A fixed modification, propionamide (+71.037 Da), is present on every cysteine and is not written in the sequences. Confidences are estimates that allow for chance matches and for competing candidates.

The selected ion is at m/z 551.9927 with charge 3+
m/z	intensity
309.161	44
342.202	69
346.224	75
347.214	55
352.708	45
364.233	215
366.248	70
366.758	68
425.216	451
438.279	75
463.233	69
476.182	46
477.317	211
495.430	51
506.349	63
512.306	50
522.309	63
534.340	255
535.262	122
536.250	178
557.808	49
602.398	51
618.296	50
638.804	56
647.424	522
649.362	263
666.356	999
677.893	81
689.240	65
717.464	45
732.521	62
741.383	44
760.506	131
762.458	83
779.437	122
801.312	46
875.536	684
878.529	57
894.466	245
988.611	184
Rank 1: LLHIGIIDILQSYR
Match probability: 99%
Alternative assignments: none
Modifications: none; Formula: C77H128N20O20; Mass error: -3.1 ppm; Explained intensity: 73%; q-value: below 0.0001; Observed mass: 1652.956 Da; Order not shown by the fragments: L1-H3, L10-Q11, S12-R14
Peak identities:
- 342.202: internal-IID
- 346.224: b3-H2O
- 364.233: b3
- 425.216: y3
- 477.317: b4
- 534.340: b5
- 535.262: y4-H2O
- 536.250: y4-NH3
- 647.424: b6
- 666.356: y5
- 760.506: b7
- 779.437: y6
- 875.536: b8
- 894.466: y7
- 988.611: b9

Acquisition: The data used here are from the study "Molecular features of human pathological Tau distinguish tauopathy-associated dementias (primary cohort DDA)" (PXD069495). Organism(s): Homo sapiens. Sample details: material: cerebral cortex; clinical group: chronic traumatic encephalopathy; extract: sarkosyl-insoluble fraction. Digestion was done with trypsin. Mass spectrometer: timsTOF Pro.